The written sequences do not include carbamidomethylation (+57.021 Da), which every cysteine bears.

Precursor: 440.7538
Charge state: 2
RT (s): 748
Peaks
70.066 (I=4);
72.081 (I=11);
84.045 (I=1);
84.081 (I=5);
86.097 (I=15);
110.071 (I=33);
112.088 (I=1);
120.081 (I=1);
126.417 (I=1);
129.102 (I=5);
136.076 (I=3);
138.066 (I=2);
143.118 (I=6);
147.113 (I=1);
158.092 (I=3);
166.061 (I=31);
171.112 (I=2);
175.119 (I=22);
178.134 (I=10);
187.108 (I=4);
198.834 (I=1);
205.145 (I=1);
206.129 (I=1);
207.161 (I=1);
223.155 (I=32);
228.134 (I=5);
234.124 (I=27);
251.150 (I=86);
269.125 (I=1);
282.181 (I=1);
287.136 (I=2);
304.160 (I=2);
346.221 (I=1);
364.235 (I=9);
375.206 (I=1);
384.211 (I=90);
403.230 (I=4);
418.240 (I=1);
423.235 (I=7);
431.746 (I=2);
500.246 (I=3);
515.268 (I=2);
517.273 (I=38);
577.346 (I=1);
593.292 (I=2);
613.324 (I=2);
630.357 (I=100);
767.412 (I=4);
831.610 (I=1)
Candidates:
1. LHLNVER | secure
PTMs: none
Theoretical neutral mass: 879.4926 Da
Error: +0.5 ppm
Bond coverage: 6 of 6
Source protein: ARP5 protein (SMACR_00961, A0A8S8ZTG8)
Location: 625-631
Neutral mass: 879.493 Da
Peaks accounted for: 175.119 y1+ +R; 304.160 y2+ +E; 403.230 y3+ +V; 517.273 y4+ +N; 630.357 y5+ +L; 767.412 y6+ +H; 384.211 y6++; 251.150 b2+ +LH; 364.235 b3+ +L; 577.346 b5+ +NV; 158.092 y1-NH3+; 287.136 y2-NH3+; 500.246 y4-NH3+; 613.324 y5-NH3+; 375.206 y6-H2O++; 346.221 b3-H2O+; 223.155 a2+; 431.746 prec-H2O++; 228.134 internal-LN; 72.081 V immonium; 84.045 E-H2O immonium; 86.097 L/I immonium; 110.071 H immonium; 112.088 R-NH3 immonium

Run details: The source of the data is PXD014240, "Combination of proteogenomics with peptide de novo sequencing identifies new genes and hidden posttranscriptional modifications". Organism of origin: Sordaria macrospora. Recorded for this sample: strain: R19027 (wild type); genotype: wild type; genome: PRJNA391581; material: mycelium; time: 7 days; medium: BMM liquid medium; method: trypsin digestion, pH 8. Cleaved with trypsin.